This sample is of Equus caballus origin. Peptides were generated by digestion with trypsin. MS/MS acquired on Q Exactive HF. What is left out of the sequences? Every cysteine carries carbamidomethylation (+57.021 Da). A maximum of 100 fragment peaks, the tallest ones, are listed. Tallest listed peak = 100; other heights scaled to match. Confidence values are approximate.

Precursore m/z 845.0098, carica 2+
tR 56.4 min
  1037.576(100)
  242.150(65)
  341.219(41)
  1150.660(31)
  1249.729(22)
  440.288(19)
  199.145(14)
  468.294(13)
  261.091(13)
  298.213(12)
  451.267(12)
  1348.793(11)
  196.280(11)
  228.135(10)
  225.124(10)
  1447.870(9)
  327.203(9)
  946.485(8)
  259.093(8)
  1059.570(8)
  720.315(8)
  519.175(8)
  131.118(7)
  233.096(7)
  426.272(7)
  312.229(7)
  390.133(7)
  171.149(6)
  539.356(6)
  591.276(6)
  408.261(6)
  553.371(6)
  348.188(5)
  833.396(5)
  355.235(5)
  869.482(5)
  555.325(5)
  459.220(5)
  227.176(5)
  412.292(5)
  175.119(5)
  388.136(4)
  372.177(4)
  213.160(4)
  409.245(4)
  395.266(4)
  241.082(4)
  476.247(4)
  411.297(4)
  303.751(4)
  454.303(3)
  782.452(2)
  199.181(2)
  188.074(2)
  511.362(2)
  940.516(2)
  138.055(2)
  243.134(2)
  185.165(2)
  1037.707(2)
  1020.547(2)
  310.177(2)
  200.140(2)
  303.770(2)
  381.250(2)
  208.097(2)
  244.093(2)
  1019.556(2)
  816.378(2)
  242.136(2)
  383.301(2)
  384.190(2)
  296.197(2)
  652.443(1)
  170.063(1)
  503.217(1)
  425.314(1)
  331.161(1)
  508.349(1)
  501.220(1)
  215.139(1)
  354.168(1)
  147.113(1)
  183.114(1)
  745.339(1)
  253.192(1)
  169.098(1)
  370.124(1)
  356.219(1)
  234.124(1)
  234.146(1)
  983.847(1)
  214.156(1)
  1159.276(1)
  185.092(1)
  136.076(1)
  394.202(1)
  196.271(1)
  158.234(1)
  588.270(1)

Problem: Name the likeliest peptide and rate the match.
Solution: IQVVVLPASGAVSPPVR (prob. 99%)

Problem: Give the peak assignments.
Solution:
169.098: internal PA
171.149: internal VV-CO
175.119: y1
185.092: internal SP
185.165: internal VL-CO
199.145: internal VV
200.140: internal QV-CO
213.160: internal VL
214.156: a2
225.124: b2-NH3
228.135: internal QV
242.150: b2
298.213: internal VVV
312.229: internal VVL
327.203: internal QVV
341.219: b3
381.250: internal VLPA
384.190: internal PASGA
411.297: internal VVVL
412.292: a4
426.272: internal QVVV
440.288: b4
451.267: y4-NH3
468.294: y4
511.362: a5
539.356: b5
555.325: y5
652.443: b6
782.452: y8
869.482: y9
940.516: y10
1019.556: y11-H2O
1020.547: y11-NH3
1037.576: y11
1150.660: y12
1249.729: y13
1348.793: y14
1447.870: y15
Probable co-eluting peptide: MEEEILLLEDQNSK (2+, m/z 845.91): y1 147.113, y2 234.146, b2 261.091, y3 348.188, b3 390.133, y4 476.247, b4 519.175, y5 591.276, y6 720.315, y7 833.396, y8 946.485, y9 1059.570